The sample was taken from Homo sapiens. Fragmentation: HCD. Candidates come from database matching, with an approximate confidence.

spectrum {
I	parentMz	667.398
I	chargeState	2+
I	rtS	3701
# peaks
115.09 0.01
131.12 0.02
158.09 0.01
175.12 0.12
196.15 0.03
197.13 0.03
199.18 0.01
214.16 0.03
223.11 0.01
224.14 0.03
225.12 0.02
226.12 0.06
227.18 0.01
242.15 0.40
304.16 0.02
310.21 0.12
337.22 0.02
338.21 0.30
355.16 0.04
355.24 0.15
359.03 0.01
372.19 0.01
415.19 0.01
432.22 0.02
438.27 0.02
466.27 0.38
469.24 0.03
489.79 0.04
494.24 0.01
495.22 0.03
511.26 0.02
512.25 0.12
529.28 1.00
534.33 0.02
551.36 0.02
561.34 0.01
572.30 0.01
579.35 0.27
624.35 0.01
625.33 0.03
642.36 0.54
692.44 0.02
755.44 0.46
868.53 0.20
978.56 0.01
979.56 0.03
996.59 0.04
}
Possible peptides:
1. (-17.03)-QIIQLIIPQER: 99%
PTMs: cyclisation to pyroglutamate on the N-terminus; Theoretical neutral mass: 1332.7765 Da; Explained intensity: 95%; Cleavages seen: 9 of 10; Source protein: Phosphatidylinositol-3-phosphate phosphatase MTMR7 (MTMR7, Q9Y216); Position in protein: 78-88; Taxon: Homo sapiens; Stretches of unproven order: Q1-I2
Peak assignments: y1 (175.12), y2 (304.16), y3 (432.22), y4 (529.28), y5 (642.36), y6 (755.44), y7 (868.53), y8 (996.59), b2 (225.12), b3 (338.21), b4 (466.27), b5 (579.35), b6 (692.44), y1-NH3 (158.09), y3-NH3 (415.19), y4-H2O (511.26), y4-NH3 (512.25), y5-H2O (624.35), y5-NH3 (625.33), y8-NH3 (979.56), y8-H2O^2 (489.79), b5-H2O (561.34), a2 (197.13), a3 (310.21), a4 (438.27), a5 (551.36), internal-II-CO (199.18), internal-IQ-CO (214.16), internal-PQ (226.12), internal-II (227.18), internal-IQ (242.15), internal-PQE (355.16), internal-IIQ (355.24)